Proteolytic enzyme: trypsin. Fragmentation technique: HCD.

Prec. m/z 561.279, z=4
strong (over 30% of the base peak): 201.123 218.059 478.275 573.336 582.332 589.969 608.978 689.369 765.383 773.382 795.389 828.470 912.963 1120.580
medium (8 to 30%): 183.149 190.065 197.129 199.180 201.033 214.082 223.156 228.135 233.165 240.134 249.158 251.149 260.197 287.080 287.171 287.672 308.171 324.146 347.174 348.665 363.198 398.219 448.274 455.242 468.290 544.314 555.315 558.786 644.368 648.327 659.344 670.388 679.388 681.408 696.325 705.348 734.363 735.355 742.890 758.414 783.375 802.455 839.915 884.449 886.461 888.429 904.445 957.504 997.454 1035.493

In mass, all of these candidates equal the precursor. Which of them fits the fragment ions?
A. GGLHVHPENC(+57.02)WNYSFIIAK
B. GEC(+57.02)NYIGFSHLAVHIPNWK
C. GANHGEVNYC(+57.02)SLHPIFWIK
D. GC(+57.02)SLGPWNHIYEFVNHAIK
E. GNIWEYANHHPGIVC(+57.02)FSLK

Option: D; peptide: GC(+57.02)SLGPWNHIYEFVNHAIK. b and y ion matches: 2 for A, 0 for B, 2 for C, 13 for D and 1 for E.

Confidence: very strong, 99%
Interpreted peaks: 190.065 (a2) | 218.059 (b2) | 260.197 (y2) | 287.080 (b3-H2O) | 468.290 (y4) | 582.332 (y5) | 589.969 (y14+++) | 608.978 (y15+++) | 648.327 (internal PWNHI) | 681.408 (y6) | 734.363 (y12-NH3++) | 742.890 (y12++) | 828.470 (y7) | 884.449 (y14++) | 904.445 (y15-NH3++) | 912.963 (y15++) | 957.504 (y8) | 1120.580 (y9)